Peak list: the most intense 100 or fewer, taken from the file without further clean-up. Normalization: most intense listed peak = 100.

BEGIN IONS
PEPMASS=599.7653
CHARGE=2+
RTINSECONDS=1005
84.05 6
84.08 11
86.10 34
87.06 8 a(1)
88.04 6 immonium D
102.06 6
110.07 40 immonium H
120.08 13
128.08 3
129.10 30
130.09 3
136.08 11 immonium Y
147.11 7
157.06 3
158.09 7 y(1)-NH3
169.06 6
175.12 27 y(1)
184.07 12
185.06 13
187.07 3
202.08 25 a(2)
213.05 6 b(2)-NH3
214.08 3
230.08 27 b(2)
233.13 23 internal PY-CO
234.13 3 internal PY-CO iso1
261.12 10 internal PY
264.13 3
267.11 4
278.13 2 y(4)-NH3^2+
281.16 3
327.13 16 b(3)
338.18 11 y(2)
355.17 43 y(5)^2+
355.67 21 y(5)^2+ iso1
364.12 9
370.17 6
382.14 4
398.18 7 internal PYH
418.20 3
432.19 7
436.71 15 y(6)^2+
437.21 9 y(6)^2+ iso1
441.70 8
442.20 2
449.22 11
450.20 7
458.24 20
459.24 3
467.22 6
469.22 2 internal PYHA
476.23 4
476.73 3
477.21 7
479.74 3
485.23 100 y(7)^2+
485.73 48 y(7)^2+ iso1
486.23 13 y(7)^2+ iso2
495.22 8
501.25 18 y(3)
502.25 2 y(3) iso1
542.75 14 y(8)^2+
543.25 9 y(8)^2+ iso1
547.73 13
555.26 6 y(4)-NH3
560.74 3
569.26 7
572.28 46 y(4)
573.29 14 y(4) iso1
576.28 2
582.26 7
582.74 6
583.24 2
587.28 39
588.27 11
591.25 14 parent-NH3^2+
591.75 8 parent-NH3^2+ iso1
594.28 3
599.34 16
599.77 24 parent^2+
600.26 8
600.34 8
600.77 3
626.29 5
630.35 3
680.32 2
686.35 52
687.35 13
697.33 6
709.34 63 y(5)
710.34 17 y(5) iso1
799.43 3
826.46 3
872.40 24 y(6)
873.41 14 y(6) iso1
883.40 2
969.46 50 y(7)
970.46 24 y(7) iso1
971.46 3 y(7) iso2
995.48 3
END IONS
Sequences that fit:
#1 NDPYHAYYR: very high, 99%
Modifications: none
Chemical formula: C55H71N15O16
Calculated mass: 1197.5203 Da
Precursor mass error: -3.6 ppm
Share of listed intensity explained: 63%
Source protein: Splicing factor 3A subunit 1 (SF3A1, Q15459)
Taxon: Homo sapiens
Observed mass: 1197.516 Da

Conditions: organism=Homo sapiens. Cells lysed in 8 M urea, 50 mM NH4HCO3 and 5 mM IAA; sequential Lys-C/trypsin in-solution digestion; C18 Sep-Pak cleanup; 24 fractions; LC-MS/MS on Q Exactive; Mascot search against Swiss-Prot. Precursors were fragmented using HCD.